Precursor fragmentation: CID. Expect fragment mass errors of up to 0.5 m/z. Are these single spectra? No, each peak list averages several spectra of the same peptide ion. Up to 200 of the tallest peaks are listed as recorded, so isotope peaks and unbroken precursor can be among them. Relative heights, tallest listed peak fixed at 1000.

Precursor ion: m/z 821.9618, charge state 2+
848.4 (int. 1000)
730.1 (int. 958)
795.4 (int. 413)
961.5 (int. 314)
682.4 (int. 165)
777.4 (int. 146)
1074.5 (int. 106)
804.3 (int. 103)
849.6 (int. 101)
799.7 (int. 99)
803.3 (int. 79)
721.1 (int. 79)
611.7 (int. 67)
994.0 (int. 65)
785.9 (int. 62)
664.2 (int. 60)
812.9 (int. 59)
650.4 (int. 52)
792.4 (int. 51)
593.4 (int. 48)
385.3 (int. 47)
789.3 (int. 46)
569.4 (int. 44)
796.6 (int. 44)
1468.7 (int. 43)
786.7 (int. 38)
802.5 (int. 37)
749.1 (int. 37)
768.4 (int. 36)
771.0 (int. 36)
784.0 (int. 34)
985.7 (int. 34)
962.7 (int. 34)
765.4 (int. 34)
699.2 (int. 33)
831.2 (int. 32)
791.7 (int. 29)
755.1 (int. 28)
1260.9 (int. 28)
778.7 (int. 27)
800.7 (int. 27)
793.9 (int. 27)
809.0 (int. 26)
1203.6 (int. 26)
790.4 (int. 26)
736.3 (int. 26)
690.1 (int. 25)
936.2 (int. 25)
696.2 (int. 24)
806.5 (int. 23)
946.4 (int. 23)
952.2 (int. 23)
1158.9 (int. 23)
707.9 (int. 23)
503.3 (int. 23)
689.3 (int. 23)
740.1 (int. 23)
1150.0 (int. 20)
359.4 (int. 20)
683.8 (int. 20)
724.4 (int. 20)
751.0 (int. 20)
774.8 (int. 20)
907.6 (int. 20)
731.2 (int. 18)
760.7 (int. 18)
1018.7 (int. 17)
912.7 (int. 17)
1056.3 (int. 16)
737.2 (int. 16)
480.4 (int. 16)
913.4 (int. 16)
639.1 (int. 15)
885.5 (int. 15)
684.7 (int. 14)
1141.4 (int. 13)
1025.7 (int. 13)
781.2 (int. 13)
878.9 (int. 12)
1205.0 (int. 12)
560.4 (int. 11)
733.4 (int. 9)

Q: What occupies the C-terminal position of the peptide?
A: Arginine, i.e. R.

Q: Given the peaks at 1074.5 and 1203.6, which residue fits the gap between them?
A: With a residue mass of 129.0, glutamate (E) matches the gap of 129.1.

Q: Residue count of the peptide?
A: Length: 16 residues.

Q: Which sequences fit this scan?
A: LAPTGEILPTGSFAIR
Certainty: 0.99

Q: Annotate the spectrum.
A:
y8 848.4
y14++ 730.1
b8 795.4
y9 961.5
b7 682.4
b8-H2O 777.4
y10 1074.5
y8 isotope 849.6
y6 650.4
y5 593.4
b6 569.4
b8 isotope 796.6
b15 1468.7
y15++ 765.4
y11 1203.6
y3 359.4